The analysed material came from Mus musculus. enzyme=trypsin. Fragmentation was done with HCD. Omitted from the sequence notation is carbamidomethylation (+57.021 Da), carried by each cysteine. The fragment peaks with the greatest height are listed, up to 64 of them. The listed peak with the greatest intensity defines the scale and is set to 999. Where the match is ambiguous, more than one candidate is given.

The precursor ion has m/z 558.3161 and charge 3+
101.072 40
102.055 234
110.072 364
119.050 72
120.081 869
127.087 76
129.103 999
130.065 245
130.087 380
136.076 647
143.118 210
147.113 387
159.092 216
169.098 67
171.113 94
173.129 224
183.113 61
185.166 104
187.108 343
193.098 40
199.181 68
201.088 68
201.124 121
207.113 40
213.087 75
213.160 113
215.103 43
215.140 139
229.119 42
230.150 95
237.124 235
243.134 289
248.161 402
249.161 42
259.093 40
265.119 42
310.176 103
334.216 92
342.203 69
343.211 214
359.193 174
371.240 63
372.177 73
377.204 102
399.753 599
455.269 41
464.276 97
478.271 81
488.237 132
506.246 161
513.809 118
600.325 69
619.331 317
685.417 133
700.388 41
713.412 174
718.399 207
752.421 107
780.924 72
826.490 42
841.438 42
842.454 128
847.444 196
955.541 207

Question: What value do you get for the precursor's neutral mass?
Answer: A neutral mass of 1671.926 Da follows from (m/z − 1.00728) × 3.

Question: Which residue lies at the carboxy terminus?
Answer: K = lysine.

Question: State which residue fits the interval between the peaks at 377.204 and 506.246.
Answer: That is a gap of 129.042, so it matches glutamate (E) (residue mass 129.043).

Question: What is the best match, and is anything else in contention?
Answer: IKREWLEVLEETK
ID confidence: very high
Lower-ranked matches: nothing close

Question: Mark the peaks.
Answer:
  147.113 y1
  248.161 y2
  377.204 y3
  506.246 y4
  619.331 y5
  718.399 y6
  847.444 y7
  713.412 b5
  826.490 b6
  955.541 b7
  478.271 b7 2+
  129.103 y1-H2O
  130.087 y1-NH3
  230.150 y2-H2O
  359.193 y3-H2O
  488.237 y4-H2O
  700.388 y6-H2O
  685.417 a5
  342.203 LEV internal
  372.177 LEE internal
  600.325 KREW internal
  102.055 E immonium
  159.092 W immonium